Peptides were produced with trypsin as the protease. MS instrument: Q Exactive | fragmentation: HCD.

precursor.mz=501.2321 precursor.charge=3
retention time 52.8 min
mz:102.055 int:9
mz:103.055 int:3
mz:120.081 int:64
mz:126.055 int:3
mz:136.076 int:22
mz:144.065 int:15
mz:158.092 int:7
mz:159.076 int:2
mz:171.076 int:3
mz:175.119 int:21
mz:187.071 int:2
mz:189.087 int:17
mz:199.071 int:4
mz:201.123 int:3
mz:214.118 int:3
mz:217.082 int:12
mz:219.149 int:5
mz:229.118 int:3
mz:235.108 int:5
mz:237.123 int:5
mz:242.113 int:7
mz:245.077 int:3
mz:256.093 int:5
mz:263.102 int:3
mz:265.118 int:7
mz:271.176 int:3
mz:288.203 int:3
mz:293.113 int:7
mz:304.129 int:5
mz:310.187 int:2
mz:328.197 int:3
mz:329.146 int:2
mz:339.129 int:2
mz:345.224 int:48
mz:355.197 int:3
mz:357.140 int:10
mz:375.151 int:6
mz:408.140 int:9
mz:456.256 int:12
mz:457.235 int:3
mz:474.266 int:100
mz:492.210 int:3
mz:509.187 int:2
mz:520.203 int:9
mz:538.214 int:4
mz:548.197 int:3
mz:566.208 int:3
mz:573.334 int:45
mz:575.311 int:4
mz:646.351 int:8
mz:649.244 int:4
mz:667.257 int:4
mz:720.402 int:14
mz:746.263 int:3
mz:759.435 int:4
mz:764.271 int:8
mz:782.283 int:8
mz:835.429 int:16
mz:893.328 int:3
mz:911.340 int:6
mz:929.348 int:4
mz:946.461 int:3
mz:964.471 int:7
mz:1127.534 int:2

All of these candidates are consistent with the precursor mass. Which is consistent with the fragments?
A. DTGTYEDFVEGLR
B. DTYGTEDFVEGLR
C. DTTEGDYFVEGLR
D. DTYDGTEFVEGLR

Which one? A, DTGTYEDFVEGLR. Matched b and y ions stand at 15 for A, 13 for B, 9 for C and 9 for D.

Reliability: 0.99
Fragment annotation: 102.055 = Imm-E, 120.081 = Imm-F, 136.076 = Imm-Y, 158.092 = y1-NH3, 159.076 = int(TG), 175.119 = y1, 187.071 = int(EG), 189.087 = a2, 199.071 = b2-H2O, 201.123 = int(VE-CO), 217.082 = b2, 229.118 = int(VE), 235.108 = int(DF-CO), 237.123 = int(TY-CO), 245.077 = int(ED), 256.093 = b3-H2O, 263.102 = int(DF), 265.118 = int(TY), 271.176 = y2-NH3, 288.203 = y2, 293.113 = int(YE), 328.197 = y3-NH3, 345.224 = y3, 357.140 = b4-H2O, 375.151 = b4, 408.140 = int(YED), 456.256 = y4-H2O, 457.235 = y4-NH3, 474.266 = y4, 509.187 = int(TYED), 520.203 = b5-H2O, 538.214 = b5, 573.334 = y5, 649.244 = b6-H2O, 667.257 = b6, 720.402 = y6, 764.271 = b7-H2O, 782.283 = b7, 835.429 = y7, 911.340 = b8-H2O, 929.348 = b8, 946.461 = y8-H2O, 964.471 = y8, 1127.534 = y9